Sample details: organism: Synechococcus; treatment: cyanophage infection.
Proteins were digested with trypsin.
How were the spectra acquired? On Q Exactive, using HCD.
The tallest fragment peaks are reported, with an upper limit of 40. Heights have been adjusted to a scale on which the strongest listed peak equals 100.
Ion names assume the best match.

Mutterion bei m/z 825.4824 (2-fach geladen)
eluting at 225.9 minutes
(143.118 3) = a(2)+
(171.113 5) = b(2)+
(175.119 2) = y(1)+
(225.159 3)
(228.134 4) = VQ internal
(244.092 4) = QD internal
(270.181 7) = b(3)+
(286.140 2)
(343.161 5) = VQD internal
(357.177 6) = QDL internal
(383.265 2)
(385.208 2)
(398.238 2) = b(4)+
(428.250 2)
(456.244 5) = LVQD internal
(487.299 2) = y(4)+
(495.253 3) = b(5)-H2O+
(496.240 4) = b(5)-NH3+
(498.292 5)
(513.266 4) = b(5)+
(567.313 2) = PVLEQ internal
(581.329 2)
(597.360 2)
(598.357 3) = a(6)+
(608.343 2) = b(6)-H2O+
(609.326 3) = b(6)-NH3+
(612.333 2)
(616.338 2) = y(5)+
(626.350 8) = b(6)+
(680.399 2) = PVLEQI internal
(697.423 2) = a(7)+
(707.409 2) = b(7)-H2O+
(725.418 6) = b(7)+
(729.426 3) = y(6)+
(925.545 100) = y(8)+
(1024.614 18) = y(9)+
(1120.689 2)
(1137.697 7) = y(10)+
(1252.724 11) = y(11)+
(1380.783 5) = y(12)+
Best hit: GLVQDLVPVLEQIAR, secure
Share of listed intensity explained: 91% | Peptide ends: one end was not made by the enzyme | Order not shown by the fragments: G1-L2, P8-V9, Q12-A14